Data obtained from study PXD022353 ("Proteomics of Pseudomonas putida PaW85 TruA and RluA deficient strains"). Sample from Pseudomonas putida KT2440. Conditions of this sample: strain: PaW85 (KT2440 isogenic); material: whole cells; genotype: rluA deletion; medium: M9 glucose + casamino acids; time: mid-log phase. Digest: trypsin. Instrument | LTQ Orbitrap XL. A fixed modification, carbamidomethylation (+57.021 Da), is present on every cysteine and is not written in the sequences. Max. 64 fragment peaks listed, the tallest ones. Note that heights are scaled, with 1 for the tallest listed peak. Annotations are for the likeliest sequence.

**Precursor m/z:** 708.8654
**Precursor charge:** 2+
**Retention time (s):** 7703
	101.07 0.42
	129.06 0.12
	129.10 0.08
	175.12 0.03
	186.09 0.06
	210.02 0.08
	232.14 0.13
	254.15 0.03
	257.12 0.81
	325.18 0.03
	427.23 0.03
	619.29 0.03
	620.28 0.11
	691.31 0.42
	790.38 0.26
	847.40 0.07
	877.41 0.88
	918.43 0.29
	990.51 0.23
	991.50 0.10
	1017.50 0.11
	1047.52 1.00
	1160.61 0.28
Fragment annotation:
175.12  y1
232.14  y2
620.28  y5
691.31  y6
790.38  y7
877.41  y8
990.51  y9
1047.52  y10
1160.61  y11
129.06  b2
257.12  b3
427.23  b5
101.07  a2
186.09  int. GQ
Candidate peptides: {"AGQLGLSVACVEGR": "99%"}
Modifications: only the fixed ones | Molecular formula: C58H101N19O20S | Calculated monoisotopic mass: 1415.7191 Da | Mass error: -2.0 ppm | Share of listed intensity explained: 85% | Cleavages seen: 10 of 13 | Species: Pseudomonas putida | Observed mass: 1415.716 Da | Residues whose order the peaks leave open: A1-G2, C10-E12